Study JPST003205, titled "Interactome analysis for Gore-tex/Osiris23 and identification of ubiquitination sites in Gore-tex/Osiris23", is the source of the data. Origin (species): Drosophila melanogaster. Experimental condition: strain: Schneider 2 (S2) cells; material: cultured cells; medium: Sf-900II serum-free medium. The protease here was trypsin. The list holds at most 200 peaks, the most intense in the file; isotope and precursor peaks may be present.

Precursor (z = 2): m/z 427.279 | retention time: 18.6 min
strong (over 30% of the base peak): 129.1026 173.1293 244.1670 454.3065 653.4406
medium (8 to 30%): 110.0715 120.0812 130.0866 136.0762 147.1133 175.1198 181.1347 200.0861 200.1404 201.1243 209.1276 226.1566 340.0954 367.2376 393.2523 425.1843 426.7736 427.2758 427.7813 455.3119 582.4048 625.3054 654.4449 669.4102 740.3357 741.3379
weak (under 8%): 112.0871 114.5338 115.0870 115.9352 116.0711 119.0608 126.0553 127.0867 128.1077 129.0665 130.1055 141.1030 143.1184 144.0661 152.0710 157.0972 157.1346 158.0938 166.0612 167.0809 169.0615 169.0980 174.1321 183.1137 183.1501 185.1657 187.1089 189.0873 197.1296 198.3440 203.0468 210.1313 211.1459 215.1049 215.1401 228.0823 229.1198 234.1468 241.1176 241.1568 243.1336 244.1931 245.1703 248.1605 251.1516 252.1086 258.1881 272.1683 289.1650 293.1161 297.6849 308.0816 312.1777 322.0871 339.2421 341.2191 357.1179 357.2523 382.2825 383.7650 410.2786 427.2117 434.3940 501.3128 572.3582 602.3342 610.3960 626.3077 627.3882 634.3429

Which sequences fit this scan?
SLAKPLPK
Estimated probability: 99%
Lower-ranked matches: nothing close

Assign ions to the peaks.
173.1293 → a2
129.1026 → y1-H2O
244.1670 → y2
653.4406 → y6
454.3065 → y4
201.1243 → b2
147.1133 → y1
226.1566 → y2-H2O
130.0866 → y1-NH3
654.4449 → y6 isotope
582.4048 → y5
455.3119 → y4 isotope
339.2421 → y3-H2O
610.3960 → b6
410.2786 → LAKP internal
183.1137 → b2-H2O
245.1703 → y2 isotope
383.7650 → y7++
357.2523 → y3
174.1321 → a2 isotope
130.1055 → y1-H2O isotope